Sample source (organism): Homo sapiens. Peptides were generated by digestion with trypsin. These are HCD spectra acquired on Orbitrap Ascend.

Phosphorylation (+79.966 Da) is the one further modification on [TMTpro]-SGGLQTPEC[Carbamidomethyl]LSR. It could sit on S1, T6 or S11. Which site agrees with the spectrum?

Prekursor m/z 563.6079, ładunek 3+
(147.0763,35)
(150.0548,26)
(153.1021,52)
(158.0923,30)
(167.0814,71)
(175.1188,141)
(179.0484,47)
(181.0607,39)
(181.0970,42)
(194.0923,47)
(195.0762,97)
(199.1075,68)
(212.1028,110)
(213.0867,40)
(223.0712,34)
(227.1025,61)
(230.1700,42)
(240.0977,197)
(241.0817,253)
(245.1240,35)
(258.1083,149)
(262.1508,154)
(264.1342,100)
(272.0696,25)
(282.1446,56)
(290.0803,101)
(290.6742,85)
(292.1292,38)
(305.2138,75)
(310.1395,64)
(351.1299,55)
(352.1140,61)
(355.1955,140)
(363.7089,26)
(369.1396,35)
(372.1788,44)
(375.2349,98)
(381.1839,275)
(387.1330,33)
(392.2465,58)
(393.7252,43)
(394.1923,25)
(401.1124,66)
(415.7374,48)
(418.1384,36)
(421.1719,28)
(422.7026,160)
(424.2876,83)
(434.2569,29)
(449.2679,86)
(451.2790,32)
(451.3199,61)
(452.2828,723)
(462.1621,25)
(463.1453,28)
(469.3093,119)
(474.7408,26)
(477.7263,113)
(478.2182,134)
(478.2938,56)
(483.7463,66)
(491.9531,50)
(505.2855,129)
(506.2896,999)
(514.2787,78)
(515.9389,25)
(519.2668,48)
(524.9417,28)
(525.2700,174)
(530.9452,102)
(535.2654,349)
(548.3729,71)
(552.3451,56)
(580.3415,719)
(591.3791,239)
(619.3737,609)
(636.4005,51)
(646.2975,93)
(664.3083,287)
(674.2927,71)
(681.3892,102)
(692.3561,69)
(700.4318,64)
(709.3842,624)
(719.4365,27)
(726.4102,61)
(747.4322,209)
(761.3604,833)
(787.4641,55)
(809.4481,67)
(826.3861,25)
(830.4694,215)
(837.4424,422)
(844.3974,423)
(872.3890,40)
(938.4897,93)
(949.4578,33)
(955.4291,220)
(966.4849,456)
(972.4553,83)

The peptide is [TMTpro]-SGGLQT[Phospho]PEC[Carbamidomethyl]LSR; the site is T6. Evidence: b3 at 506.2896, b4 at 619.3737 and b5 at 747.4322. Fits T6. Does not fit S1. ion(s): y4 at 535.2654, y5 at 664.3083 and y6 at 761.3604 | fits: T6 | does not fit: S11.

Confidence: 90%
What each peak is:
| m/z | ion |
|---|---|
| 158.0923 | y1-NH3 |
| 175.1188 | y1 |
| 245.1240 | y2-NH3 |
| 262.1508 | y2 |
| 305.2138 | cleaved tag |
| 372.1788 | y6-H2O++ |
| 375.2349 | y3 |
| 381.1839 | y6++ |
| 387.1330 | internal PEC[Carbamidomethyl] |
| 392.2465 | b1 |
| 422.7026 | y7-H3PO4++ |
| 449.2679 | b2 |
| 478.2938 | a3 |
| 506.2896 | b3 |
| 530.9452 | precursor-H3PO4+++ |
| 535.2654 | y4 |
| 591.3791 | a4 |
| 619.3737 | b4 |
| 646.2975 | y5-H2O |
| 664.3083 | y5 |
| 719.4365 | a5 |
| 747.4322 | b5 |
| 761.3604 | y6 |
| 830.4694 | b6-H3PO4 |
| 844.3974 | y7-H3PO4 |
| 972.4553 | y8-H3PO4 |